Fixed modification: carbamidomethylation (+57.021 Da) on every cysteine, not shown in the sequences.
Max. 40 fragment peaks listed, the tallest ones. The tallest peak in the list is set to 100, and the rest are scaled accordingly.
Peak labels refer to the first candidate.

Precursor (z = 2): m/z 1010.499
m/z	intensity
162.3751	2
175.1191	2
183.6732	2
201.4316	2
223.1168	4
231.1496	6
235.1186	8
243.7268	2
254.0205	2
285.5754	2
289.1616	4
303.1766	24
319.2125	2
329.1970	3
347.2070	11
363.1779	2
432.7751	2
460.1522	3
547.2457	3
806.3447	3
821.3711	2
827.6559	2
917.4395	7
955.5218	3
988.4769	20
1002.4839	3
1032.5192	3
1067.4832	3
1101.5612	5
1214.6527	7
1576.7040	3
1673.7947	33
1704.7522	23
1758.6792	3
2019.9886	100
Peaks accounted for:
- y1 +R, 175.1191
- y3 +GA, 303.1766
- y10, 917.4395
- y11 +A, 988.4769
- y12 +I, 1101.5612
- y13 +L, 1214.6527
- y17, 1673.7947
- b3 +KAF, 347.2070
- b7, 806.3447
- b9 +LI, 1032.5192
- b3-H2O, 329.1970
- a3, 319.2125
- parent, 2019.9886
Proposed peptides:
#1 KAFPSCDLIAGNVATGDGAR	good, 90%
Monoisotopic mass: 2018.9844 Da | Matched intensity: 72% | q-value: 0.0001 | From protein: Inosine-5'-monophosphate dehydrogenase (guaB, A0A060HU17) | Species: Nitrososphaera viennensis | Observed mass: 2018.983 Da | Stretches of unproven order: K1-F3, P4-D7, G11-D17, G18-A19

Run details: Derived from Nitrososphaera viennensis EN76. Experimental condition: strain: EN76; material: cells; treatment: copper limitation (TETA chelator); time: 13 days; extract: TRIzol protein extract. Digestion of the proteins employed trypsin. Instrument | Q Exactive Plus. Note that fragments of known charge are reported as if singly charged.